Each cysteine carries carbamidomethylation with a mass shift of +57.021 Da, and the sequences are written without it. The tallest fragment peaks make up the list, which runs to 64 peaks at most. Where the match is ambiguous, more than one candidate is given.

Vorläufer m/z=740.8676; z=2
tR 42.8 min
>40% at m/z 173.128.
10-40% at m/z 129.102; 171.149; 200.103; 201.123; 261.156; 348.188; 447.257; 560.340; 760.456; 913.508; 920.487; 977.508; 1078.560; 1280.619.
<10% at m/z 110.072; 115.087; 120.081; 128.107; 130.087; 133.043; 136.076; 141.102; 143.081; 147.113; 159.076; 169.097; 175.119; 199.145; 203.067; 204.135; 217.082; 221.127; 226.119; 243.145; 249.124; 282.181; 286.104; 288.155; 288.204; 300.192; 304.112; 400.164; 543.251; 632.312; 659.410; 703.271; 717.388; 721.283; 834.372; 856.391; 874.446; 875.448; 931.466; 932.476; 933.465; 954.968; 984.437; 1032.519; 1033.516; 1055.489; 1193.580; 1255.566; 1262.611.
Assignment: SISDTGCTVIVSGGK
Chance of being right: 99%
Formula: C60H105N17O24S
Mass error: -2.2 ppm
Matched intensity: 68%
Bonds covered: 13 of 14
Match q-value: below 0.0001
Protein match: T-complex protein 1 subunit theta (DPMN_046421, A0A9D4I0I3)
Protein positions: 228-242
Organism: Dreissena polymorpha
Measured neutral mass: 1479.721 Da
Order not fixed by the main ion series: S1-I2
Peak assignments:
y1-H2O	129.10
y1-NH3	130.09
immonium C(cam)	133.04
y1	147.11
int TG	159.08
a2	173.13
b2	201.12
int SD	203.07
y2	204.14
int DT	217.08
y3-H2O	243.15
y3	261.16
int IVS-H2O	282.18
int SDT-H2O	286.10
b3	288.16
int IVS	300.19
int SDT	304.11
y4	348.19
y5	447.26
y6	560.34
y7	659.41
b7-H2O	703.27
b7	721.28
y8	760.46
y9	920.49
y10	977.51
y11	1078.56
y12	1193.58
y13-H2O	1262.61
y13	1280.62

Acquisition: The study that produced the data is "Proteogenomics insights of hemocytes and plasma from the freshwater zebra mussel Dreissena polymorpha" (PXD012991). Material from Dreissena polymorpha was analysed. Digestion protease: trypsin. Mass spectrometer: Q Exactive.